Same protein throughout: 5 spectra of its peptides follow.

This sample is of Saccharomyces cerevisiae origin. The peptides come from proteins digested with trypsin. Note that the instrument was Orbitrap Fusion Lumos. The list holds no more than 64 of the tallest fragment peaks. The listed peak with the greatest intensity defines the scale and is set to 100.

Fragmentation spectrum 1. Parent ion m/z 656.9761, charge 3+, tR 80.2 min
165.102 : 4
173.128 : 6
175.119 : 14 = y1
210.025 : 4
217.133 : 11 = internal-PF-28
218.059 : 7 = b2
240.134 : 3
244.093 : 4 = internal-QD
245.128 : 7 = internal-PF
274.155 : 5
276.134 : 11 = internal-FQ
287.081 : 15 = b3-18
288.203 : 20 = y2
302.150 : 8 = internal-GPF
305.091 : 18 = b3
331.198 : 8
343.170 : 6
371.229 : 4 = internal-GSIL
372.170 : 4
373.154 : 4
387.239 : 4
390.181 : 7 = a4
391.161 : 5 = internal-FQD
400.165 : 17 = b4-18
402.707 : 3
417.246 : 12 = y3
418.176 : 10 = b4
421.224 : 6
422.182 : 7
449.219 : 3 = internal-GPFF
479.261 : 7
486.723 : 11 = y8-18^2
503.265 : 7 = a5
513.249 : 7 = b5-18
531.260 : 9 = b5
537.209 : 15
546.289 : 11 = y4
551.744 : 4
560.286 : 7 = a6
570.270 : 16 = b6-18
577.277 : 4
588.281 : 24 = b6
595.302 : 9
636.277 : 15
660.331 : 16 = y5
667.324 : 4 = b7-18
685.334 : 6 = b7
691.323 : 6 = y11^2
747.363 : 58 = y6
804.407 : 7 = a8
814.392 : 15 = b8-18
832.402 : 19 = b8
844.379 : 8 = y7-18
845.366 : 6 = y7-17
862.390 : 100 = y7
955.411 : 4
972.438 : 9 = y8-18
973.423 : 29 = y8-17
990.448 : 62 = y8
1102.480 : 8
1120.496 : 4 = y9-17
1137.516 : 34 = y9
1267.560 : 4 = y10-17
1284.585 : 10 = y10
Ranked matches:
  C(cam)GSILGPFFQDSNEEIR	0.99

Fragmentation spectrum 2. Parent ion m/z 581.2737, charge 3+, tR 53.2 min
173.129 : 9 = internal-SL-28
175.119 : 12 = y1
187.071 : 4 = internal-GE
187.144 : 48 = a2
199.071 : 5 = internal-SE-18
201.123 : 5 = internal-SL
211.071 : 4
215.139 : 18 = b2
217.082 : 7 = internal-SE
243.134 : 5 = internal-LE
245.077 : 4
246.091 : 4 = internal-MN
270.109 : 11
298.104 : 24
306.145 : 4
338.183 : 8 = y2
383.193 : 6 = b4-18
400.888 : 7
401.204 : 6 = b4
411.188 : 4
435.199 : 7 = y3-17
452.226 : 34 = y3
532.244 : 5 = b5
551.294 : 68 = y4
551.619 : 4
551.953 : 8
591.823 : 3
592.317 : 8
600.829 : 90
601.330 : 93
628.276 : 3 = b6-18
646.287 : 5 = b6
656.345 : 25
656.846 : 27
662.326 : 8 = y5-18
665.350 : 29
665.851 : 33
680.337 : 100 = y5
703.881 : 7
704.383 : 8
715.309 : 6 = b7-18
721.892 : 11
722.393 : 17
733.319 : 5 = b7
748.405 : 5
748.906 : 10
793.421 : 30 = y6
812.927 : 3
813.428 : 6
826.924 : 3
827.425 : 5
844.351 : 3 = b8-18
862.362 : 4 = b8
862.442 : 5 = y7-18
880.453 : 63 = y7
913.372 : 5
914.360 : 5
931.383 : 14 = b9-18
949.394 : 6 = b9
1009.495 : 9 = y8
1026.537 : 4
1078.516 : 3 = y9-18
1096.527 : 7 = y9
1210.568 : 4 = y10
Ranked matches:
  TLGEMNSESLEVNYR	0.99

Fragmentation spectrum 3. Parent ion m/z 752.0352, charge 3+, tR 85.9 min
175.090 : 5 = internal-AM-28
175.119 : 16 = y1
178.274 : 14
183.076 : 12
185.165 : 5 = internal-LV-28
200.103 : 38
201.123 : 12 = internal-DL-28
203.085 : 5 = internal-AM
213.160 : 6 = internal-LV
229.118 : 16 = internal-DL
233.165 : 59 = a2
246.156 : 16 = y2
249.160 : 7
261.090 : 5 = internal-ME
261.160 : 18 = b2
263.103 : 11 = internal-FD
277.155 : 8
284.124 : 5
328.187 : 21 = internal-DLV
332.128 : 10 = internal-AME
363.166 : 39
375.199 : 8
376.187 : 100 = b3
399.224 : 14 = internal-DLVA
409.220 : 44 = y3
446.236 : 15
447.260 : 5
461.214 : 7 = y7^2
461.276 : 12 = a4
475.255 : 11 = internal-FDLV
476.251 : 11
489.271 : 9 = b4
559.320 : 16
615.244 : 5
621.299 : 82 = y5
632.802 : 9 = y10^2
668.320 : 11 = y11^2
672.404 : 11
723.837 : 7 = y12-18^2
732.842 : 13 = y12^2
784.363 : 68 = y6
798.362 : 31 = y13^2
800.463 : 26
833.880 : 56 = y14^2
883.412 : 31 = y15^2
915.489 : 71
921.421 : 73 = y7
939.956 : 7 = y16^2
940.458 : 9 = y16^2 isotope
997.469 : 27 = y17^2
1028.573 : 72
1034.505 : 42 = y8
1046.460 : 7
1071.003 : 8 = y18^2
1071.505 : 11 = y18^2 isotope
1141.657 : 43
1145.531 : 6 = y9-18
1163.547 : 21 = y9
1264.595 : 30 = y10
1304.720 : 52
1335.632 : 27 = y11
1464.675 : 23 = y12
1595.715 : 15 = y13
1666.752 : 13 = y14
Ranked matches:
  IFDLVAMEATELHYPDYAR	0.99

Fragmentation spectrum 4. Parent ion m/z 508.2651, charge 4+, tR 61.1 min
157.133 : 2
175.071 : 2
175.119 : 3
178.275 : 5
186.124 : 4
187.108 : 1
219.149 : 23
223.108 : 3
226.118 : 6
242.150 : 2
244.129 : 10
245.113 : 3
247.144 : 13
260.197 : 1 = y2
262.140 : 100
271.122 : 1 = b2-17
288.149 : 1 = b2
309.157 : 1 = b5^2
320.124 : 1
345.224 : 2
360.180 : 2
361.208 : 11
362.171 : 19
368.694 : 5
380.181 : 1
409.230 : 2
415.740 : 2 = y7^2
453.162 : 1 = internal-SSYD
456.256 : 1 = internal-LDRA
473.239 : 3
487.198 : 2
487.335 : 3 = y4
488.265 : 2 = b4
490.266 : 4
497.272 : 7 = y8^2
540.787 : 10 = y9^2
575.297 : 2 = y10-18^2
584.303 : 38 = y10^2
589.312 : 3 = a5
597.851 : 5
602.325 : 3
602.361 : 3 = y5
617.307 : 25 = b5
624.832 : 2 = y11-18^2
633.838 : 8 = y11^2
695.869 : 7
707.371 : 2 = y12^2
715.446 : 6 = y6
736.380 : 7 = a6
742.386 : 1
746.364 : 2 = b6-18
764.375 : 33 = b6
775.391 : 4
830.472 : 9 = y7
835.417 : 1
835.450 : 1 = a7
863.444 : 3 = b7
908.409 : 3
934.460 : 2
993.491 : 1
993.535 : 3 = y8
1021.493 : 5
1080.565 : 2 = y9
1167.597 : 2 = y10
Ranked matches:
  MRLSEFVSSYDLDRAIK	0.99

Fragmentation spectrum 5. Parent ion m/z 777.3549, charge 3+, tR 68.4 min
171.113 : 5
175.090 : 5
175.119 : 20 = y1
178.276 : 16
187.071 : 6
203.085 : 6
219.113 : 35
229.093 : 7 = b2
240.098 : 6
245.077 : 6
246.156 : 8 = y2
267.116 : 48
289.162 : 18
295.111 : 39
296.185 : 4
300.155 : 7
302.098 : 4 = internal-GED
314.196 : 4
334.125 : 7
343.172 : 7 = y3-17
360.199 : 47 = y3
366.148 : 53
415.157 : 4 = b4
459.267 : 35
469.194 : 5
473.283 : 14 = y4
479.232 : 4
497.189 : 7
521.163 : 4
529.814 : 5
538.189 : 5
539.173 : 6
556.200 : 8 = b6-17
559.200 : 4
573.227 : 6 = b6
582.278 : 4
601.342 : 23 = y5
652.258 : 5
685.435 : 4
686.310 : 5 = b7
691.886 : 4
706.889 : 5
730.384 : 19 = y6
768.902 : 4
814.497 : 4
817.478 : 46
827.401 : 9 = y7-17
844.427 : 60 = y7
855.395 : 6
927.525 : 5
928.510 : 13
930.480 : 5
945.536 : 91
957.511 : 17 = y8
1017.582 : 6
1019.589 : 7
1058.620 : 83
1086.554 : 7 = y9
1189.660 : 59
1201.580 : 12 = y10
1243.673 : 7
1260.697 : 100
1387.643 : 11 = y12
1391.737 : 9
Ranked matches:
  NNGESAIEQGEDEINEQLNAR	0.99

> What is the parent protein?
DNA replication licensing factor MCM2 (MCM2, P29469).

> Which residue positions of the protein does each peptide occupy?
TLGEMNSESLEVNYR (233-247), IFDLVAMEATELHYPDYAR (270-288), CGSILGPFFQDSNEEIR (344-360), NNGESAIEQGEDEINEQLNAR (721-741), MRLSEFVSSYDLDRAIK (823-839).

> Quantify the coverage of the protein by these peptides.
89 of 868 residues, which is 10%.